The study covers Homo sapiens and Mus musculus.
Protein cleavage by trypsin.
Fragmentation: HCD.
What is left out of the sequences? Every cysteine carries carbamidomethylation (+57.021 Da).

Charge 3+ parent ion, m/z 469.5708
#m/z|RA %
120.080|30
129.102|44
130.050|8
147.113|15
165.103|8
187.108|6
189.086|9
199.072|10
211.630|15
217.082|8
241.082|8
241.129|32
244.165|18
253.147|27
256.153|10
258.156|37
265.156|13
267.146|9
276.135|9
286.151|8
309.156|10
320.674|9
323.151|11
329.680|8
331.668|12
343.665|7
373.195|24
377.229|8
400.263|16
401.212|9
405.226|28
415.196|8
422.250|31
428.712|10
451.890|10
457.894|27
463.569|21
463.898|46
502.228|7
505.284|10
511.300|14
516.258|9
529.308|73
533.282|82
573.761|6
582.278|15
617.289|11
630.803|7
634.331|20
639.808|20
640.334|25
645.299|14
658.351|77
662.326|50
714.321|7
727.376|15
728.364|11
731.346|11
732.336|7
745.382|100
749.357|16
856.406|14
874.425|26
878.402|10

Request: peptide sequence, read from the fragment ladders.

Precursor: m/z 469.5708; charge: 3+; neutral mass: 1405.691 Da.

y series from the C-terminal end, starting value H2O + H+ (19.018):
y1 147.113: +128.095 = K
y2 244.165: +97.052 = P
y3 400.263: +156.098 = R
y4 529.308: +129.045 = E
y5 658.351: +129.043 = E
y6 745.382: +87.031 = S
y7 874.425: +129.043 = E
Whole peptide (MH+) minus the last y ion: 532.27 = a gap, left open

b series, read from the N-terminus, starting from a proton (1.007):
b2 258.156: +257.149 = perhaps E + K, or R + T (order unknown)
b3 405.226: +147.070 = F
b4 533.282: +128.056 = Q
b5 662.326: +129.044 = E
b6 749.357: +87.031 = S
b7 878.402: +129.045 = E

Sequence with mass gaps: {257.149}FQESEERPK.

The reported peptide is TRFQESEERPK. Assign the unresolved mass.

257.149 Da is TR, whose residues add up to 257.149.
Whole peptide: calculated 1405.695 Da, measured 1405.691.

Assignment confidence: 99%
Ion assignments: 745.382 y6 | 533.282 b4 | 658.351 y5 | 529.308 y4 | 662.326 b5 | 463.898 p-NH3^3+ | 129.102 y1-H2O | 258.156 b2 | 241.129 b2-NH3 | 120.080 imm F | 405.226 b3 | 874.425 y7 | 373.195 y6^2+ | 463.569 p-H2O^3+ | 634.331 a5 | 244.165 y2 | 400.263 y3 | 749.357 b6 | 582.278 b9^2+ | 147.113 y1 | 727.376 y6-H2O | 511.300 y4-H2O | 645.299 b5-NH3 | 265.156 y4^2+ | 331.668 b5^2+ | 323.151 b5-NH3^2+ | 731.346 b6-H2O | 428.712 y7-H2O^2+ | 199.072 ES-H2O internal | 878.402 b7 | 256.153 y4-H2O^2+ | 505.284 a4 | 320.674 y5-H2O^2+ | 267.146 b4^2+ | 189.086 ES-CO internal | 276.135 FQ internal | 516.258 b4-NH3 | 286.151 ER internal | 329.680 y5^2+ | 377.229 a3 | 217.082 ES internal | 415.196 EER internal | 732.336 b6-NH3 | 630.803 b10^2+ | 502.228 SEER internal | 573.761 b9-NH3^2+